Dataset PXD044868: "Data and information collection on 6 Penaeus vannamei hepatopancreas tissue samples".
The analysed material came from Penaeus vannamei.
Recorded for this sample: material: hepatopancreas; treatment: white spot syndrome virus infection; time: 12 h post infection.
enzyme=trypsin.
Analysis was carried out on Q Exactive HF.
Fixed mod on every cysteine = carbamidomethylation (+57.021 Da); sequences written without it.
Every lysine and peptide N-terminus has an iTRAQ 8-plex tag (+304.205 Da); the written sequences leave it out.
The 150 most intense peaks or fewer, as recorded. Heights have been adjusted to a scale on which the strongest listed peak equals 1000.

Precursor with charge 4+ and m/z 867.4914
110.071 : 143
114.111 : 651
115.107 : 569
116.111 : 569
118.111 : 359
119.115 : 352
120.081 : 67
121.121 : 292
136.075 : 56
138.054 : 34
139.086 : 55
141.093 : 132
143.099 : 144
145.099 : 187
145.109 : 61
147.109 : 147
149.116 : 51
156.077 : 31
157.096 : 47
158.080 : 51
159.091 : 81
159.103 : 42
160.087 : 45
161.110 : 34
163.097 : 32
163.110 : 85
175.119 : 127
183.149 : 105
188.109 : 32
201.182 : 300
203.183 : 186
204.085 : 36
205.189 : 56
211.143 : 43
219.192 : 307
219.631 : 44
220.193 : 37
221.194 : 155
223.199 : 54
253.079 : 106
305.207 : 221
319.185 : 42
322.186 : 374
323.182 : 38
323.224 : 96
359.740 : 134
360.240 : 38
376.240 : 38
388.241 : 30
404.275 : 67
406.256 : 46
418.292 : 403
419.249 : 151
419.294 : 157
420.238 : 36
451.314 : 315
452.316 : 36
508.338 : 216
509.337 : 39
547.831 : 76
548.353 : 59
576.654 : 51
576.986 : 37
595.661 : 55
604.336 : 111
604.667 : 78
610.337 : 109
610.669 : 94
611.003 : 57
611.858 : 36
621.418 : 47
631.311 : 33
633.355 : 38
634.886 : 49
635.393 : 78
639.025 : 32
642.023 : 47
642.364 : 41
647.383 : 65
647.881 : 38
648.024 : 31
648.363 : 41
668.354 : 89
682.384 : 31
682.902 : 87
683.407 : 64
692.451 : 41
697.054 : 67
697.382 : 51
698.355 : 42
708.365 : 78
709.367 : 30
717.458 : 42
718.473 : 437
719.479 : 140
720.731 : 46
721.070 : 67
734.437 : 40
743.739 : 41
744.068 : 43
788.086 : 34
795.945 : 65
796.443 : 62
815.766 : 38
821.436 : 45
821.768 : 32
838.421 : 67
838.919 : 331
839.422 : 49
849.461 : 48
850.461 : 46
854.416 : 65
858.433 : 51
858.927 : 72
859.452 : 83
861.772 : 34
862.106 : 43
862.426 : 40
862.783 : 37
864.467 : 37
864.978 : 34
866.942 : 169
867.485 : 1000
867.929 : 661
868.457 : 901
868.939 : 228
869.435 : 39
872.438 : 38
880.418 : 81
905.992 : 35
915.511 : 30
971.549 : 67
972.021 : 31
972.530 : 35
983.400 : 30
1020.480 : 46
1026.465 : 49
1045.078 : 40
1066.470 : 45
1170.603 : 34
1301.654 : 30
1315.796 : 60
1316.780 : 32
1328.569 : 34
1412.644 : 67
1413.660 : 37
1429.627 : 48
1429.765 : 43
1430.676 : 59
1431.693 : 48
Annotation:
m/z 867.49: precursor⁴⁺
m/z 114.11: reporter
m/z 115.11: reporter
m/z 116.11: reporter
m/z 718.47: y4
m/z 118.11: reporter
m/z 119.12: reporter
m/z 451.31: y1
m/z 121.12: reporter
m/z 508.34: y2
m/z 110.07: imm. H
m/z 719.48: y4 M+1
m/z 359.74: y4²⁺
m/z 610.34: b11³⁺
m/z 610.67: b11³⁺ M+1
m/z 682.90: b7²⁺
m/z 547.83: b4²⁺
m/z 697.05: b13³⁺
m/z 721.07: b14³⁺ M+1
m/z 971.55: b12²⁺
m/z 795.95: b9²⁺
m/z 647.38: b6²⁺
m/z 683.41: b7²⁺ M+1
m/z 796.44: b9²⁺ M+1
m/z 611.00: b11³⁺ M+2
m/z 576.65: b10³⁺
m/z 621.42: y3
m/z 720.73: b14³⁺
m/z 821.44: b17³⁺
m/z 648.36: b12³⁺ M+1
m/z 1045.08: b13²⁺
m/z 509.34: y2 M+1
m/z 360.24: y4²⁺ M+1
m/z 647.88: b6²⁺ M+1
m/z 576.99: b10³⁺ M+1
m/z 864.47: b10²⁺
m/z 452.32: y1 M+1
m/z 611.86: b5²⁺
m/z 905.99: b11-H2O²⁺
m/z 821.77: b17³⁺ M+1
m/z 648.02: b12³⁺
Putative peptide: KELDQAAPEHTIFASNTSSLPIGK, probability 99%
Mods: only the fixed ones
Elemental formula: C133[13C]21H252N39[15N]3O47
Precursor mass error: +3.7 ppm
Intensity explained: 41%
From protein: Hydroxyacyl-coenzyme A dehydrogenase, mitochondrial (C7M84_008570, A0A3R7QAN5)
Specificity: one end was not made by the enzyme